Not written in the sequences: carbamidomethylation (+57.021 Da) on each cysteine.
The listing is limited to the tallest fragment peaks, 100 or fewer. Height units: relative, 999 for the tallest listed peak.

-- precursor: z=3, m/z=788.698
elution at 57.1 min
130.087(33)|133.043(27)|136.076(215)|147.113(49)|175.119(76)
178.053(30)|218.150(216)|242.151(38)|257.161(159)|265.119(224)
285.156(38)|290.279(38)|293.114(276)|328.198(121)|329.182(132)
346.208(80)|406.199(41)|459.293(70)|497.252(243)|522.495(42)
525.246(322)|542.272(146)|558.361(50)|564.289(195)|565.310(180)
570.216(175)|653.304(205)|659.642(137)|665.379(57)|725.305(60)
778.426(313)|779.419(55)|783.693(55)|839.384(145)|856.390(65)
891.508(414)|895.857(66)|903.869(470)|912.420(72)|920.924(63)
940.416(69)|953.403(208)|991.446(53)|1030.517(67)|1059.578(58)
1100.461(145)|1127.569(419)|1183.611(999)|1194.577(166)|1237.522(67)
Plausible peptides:
#1 [Gln->pyro-Glu]-QYLHQWTCHPDQNDVIQAK: 0.99
Formula: C104H150N30O32S
Calculated mass: 2363.0753 Da
Explained intensity: 54%
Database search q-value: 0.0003
Protein: Nebulin (Neb, A0A571BF58)
Peaks accounted for: 130.087 [y1-NH3], 133.043 [immonium C(cam)], 136.076 [immonium Y], 147.113 [y1], 218.150 [y2], 242.151 [int IQ], 328.198 [y3-H2O], 329.182 [y3-NH3], 346.208 [y3], 459.293 [y4], 497.252 [a4], 525.246 [b4], 542.272 [int YLHQ], 558.361 [y5], 564.289 [y10 2+], 570.216 [int PDQND], 653.304 [b5], 659.642 [y16 3+], 725.305 [b11 2+], 839.384 [b6], 856.390 [y14 2+], 903.869 [b14 2+], 953.403 [b15 2+], 1030.517 [y9], 1100.461 [b8], 1127.569 [y10], 1237.522 [b9]

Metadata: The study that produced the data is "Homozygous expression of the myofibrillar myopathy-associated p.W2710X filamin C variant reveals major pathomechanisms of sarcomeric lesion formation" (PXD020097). Species: Mus musculus. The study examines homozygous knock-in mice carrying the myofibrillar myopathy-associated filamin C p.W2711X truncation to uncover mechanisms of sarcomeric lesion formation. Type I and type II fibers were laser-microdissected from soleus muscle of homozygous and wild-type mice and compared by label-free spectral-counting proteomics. The enzyme used for digestion was trypsin. The mass spectrometer used for acquisition was Q Exactive.